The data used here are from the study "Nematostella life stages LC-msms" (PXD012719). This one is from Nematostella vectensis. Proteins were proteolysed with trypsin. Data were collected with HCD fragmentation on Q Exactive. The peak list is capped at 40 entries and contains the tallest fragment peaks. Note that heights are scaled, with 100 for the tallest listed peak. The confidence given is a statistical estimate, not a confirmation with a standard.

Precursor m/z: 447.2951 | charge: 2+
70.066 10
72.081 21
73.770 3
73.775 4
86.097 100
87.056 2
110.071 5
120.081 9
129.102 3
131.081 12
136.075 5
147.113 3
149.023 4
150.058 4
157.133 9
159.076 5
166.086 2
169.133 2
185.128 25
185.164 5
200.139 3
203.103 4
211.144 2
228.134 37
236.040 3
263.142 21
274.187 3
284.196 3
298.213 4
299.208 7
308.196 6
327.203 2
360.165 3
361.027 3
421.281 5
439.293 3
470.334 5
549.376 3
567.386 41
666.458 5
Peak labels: imm P (70.07); imm V (72.08); imm L/I (86.10); a(2) (87.06); y(1)-H2O (129.10); y(1) (147.11); a(3) (200.14); internal PI (211.14); b(3) (228.13); y(5)^2+ (284.20); a(4) (299.21); internal PPI (308.20); b(4) (327.20); internal PPII (421.28); y(4) (470.33); y(5) (567.39); y(6) (666.46)
Suggested sequence: GGLVPPIIK, 99%
PTMs: none | Formula: C43H76N10O10 | Mass error: +1.2 ppm | Intensity explained: 64% | Cleavages seen: 4 of 8 | Source protein: Sulfatase N-terminal domain-containing protein (NEMVEDRAFT_v1g174400, A7SUA5) | Position in protein: 459-467 | Organism: Nematostella vectensis